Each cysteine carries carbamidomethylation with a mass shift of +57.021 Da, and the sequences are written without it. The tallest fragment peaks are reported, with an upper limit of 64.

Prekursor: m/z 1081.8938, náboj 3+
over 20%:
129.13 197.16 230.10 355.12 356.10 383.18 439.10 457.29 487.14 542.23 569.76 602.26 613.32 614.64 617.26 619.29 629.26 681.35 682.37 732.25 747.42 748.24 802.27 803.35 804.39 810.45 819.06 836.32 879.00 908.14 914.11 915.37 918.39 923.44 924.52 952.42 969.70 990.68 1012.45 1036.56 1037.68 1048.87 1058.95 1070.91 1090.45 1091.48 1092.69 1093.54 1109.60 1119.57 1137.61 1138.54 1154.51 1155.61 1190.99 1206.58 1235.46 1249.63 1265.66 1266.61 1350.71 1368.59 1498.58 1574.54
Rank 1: RPALQDLELTKPVDAVEYDTNQAGISMLR
Probability correct: 90%
Not ruled out: -
Modifications: none
Calculated mass: 3242.6605 Da
Mass error: -0.3 ppm
Backbone bonds with an ion: 9 of 28
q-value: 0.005
Protein match: aspartate kinase (Tery_0087, Q11A81)
Order not shown by the fragments: R1-D6, L7-E8, P12-E17, Y18-D19, T20-Q22, A23-G24, I25-R29
Fragment annotation: 1265.66 [b11], 1137.61 [b10], 1266.61 [b11 isotope], 129.13 [a1], 923.44 [b8], 1090.45 [y10], 1368.59 [y12], 1036.56 [b9], 747.42 [y7], 1138.54 [b10 isotope], 1091.48 [y10 isotope], 619.29 [y5], 681.35 [b6]

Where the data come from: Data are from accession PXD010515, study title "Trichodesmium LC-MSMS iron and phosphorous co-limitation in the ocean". Species of origin: Trichodesmium erythraeum IMS101. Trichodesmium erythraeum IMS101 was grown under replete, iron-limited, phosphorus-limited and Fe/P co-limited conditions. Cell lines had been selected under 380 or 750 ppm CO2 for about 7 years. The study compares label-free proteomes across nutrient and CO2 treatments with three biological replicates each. The protease here was trypsin. Acquired on Orbitrap Fusion. Expect fragment mass errors of up to 0.5 m/z.